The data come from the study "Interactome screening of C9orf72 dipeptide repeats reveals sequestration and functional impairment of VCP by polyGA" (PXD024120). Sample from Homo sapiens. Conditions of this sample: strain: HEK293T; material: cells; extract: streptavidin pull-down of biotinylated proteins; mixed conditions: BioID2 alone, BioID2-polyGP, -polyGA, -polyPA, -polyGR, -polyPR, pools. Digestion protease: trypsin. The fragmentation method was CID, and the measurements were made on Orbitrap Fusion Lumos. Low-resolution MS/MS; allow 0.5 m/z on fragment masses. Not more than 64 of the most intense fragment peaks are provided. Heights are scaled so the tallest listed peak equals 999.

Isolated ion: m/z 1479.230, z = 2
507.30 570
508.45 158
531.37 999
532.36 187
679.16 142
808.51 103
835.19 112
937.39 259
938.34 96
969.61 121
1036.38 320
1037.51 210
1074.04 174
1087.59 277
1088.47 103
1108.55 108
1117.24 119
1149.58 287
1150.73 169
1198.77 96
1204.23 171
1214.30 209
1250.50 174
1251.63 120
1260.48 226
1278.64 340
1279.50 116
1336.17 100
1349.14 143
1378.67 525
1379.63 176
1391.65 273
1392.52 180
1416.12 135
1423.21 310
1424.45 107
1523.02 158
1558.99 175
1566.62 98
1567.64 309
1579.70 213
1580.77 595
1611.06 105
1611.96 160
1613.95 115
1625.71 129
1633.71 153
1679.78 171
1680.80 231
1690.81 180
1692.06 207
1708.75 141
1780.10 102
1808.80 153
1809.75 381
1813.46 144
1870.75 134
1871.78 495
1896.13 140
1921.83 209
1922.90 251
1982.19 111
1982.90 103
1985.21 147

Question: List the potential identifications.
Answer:
#1 [TMT6plex]-SVDPTQTEYQGMIEIVEEGDMK[TMT6plex] - 0.99

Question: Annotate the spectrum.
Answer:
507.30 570 y2
508.45 158 y2 iso1
531.37 999 b3
532.36 187 b3 iso1
679.16 142 y4
808.51 103 y5
835.19 112 unassigned
937.39 259 y6
938.34 96 y6 iso1
969.61 121 unassigned
1036.38 320 y7
1037.51 210 y7 iso1
1074.04 174 unassigned
1087.59 277 b8
1088.47 103 b8 iso1
1108.55 108 unassigned
1117.24 119 unassigned
1149.58 287 y8
1150.73 169 y8 iso1
1198.77 96 unassigned
1204.23 171 unassigned
1214.30 209 y19++
1250.50 174 b9
1251.63 120 b9 iso1
1260.48 226 unassigned
1278.64 340 y9
1279.50 116 y9 iso1
1336.17 100 unassigned
1349.14 143 unassigned
1378.67 525 b10
1379.63 176 b10 iso1
1391.65 273 y10
1392.52 180 y10 iso1
1416.12 135 unassigned
1423.21 310 unassigned
1424.45 107 unassigned
1523.02 158 unassigned
1558.99 175 unassigned
1566.62 98 b12
1567.64 309 unassigned
1579.70 213 y12
1580.77 595 unassigned
1611.06 105 unassigned
1611.96 160 unassigned
1613.95 115 unassigned
1625.71 129 unassigned
1633.71 153 unassigned
1679.78 171 b13
1680.80 231 unassigned
1690.81 180 y13-NH3
1692.06 207 unassigned
1708.75 141 unassigned
1780.10 102 unassigned
1808.80 153 b14
1809.75 381 unassigned
1813.46 144 unassigned
1870.75 134 y14
1871.78 495 unassigned
1896.13 140 unassigned
1921.83 209 b15
1922.90 251 b15 iso1
1982.19 111 unassigned
1982.90 103 y15-NH3
1985.21 147 unassigned